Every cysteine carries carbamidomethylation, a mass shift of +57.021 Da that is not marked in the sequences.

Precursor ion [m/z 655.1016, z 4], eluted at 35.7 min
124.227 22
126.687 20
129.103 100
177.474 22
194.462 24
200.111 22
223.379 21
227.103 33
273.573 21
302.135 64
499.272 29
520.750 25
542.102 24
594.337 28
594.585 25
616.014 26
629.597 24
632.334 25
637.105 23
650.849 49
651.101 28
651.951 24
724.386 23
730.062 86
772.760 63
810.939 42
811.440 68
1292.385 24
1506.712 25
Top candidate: DEWRPAERPVQKKPKDNLKPEG
Confidence: possible, 60%
Alternatives: -
Precursor neutral mass: 2616.377 Da
Matched peaks:
| m/z | ion |
|---|---|
| 302.135 | y3 |
| 499.272 | y9^2+ |
| 520.750 | b8^2+ |
| 616.014 | b15^3+ |
| 650.849 | parent-NH3^4+ |
| 651.101 | parent-NH3^4+ M+1 |
| 730.062 | b18^3+ |
| 772.760 | b19^3+ |
| 810.939 | b13^2+ |
| 811.440 | b13^2+ M+1 |

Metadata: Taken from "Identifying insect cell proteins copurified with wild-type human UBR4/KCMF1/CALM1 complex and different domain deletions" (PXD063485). organism=Trichoplusia ni. Sample conditions: strain: High Five cells; material: purified recombinant human UBR4/KCMF1/CALM1 complex with copurified insect proteins; extract: HisTrap affinity and size-exclusion purification. Digestion of the proteins employed Asp-N. The instrument in this experiment was Orbitrap Exploris 480; ions were fragmented by HCD.